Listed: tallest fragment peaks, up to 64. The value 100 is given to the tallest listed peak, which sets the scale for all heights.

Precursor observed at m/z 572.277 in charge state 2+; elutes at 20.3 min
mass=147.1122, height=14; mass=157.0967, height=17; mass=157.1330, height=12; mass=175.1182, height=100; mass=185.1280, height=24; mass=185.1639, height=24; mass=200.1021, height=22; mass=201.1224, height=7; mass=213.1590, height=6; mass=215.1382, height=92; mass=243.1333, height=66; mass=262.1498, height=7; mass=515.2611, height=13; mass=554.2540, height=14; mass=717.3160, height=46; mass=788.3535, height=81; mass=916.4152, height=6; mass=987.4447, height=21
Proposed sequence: GVAQAYYESR
Reliability: very strong
Modifications: none
Elemental formula: C50H74N14O17
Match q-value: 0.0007
Peak identities: 175.12 [y_1], 788.35 [y_6], 717.32 [y_5], 200.10 [AQ internal], 987.44 [y_8], 157.10 [b_2], 554.25 [y_4], 262.15 [y_2], 916.42 [y_7]

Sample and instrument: Experimental condition: organism: Homo sapiens; material: dental calculus (ancient). For digestion, trypsin was used. Which instrument? Q Exactive HF.